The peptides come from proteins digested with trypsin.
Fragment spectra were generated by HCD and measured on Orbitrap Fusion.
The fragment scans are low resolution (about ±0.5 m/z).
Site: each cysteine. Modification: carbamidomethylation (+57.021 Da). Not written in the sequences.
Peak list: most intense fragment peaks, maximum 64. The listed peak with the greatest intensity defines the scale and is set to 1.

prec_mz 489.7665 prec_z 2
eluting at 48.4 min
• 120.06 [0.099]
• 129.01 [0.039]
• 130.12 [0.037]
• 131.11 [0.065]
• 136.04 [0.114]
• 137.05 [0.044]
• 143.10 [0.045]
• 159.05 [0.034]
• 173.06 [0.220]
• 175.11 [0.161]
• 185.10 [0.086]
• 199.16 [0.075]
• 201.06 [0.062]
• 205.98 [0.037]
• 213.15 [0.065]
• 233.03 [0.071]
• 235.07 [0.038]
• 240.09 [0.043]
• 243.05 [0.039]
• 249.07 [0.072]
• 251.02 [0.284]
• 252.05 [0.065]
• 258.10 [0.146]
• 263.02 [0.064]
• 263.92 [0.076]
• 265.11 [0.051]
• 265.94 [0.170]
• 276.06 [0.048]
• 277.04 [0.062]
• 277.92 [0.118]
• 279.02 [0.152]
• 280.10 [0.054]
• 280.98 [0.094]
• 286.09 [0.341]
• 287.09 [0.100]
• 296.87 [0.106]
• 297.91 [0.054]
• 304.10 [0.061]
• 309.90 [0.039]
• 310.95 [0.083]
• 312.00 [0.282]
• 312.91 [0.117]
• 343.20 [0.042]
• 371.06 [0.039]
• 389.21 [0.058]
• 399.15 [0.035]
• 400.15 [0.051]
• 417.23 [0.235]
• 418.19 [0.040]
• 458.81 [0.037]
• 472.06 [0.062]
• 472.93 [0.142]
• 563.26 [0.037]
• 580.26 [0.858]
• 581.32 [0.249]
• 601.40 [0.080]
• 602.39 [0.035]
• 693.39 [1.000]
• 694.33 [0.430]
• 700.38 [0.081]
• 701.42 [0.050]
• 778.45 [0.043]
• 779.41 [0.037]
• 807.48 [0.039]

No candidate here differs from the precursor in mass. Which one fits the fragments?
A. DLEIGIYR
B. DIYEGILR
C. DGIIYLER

The answer is C. Looking at matched b and y ions, we get 2 for A, 1 for B and 8 for C.

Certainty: high
Fragment ions: y1 +R = 175.11, y2 +E = 304.10, y3 +L = 417.23, y4 +Y = 580.26, y5 +I = 693.39, b2 +DG = 173.06, b3 +I = 286.09, y4-NH3 = 563.26, a3 = 258.10, Imm-Y = 136.04, y3 13C = 418.19, y4 13C = 581.32, y5 13C = 694.33